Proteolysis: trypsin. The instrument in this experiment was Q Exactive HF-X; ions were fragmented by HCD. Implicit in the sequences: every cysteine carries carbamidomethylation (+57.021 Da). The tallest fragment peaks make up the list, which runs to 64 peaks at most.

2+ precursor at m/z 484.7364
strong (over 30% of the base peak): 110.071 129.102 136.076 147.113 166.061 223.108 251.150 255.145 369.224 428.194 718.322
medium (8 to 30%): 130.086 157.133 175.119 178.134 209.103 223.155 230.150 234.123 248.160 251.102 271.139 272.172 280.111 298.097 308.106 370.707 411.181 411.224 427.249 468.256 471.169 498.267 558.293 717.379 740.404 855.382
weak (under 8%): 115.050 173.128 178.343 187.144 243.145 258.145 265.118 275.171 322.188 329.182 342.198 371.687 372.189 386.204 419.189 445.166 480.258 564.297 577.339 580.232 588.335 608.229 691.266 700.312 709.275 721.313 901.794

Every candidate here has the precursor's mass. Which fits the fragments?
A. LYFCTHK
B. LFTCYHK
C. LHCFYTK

Answer: C
b and y ions that find a matching peak: 3 for A, 3 for B and 10 for C.

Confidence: 99%
Ion assignments:
428.19  y6(2+)
251.15  b2
718.32  y5
129.10  y1-H2O
147.11  y1
110.07  imm H
136.08  imm Y
223.16  a2
248.16  y2
308.11  int. CF
130.09  y1-NH3
471.17  int. CFY
411.18  b3
298.10  int. HC
411.22  y3
558.29  y4
855.38  y6
280.11  int. CF-CO
230.15  y2-H2O
271.14  y4-NH3(2+)
608.23  int. HCFY
721.31  b5
419.19  y6-H2O(2+)
445.17  int. HCF
700.31  y5-H2O
265.12  int. YT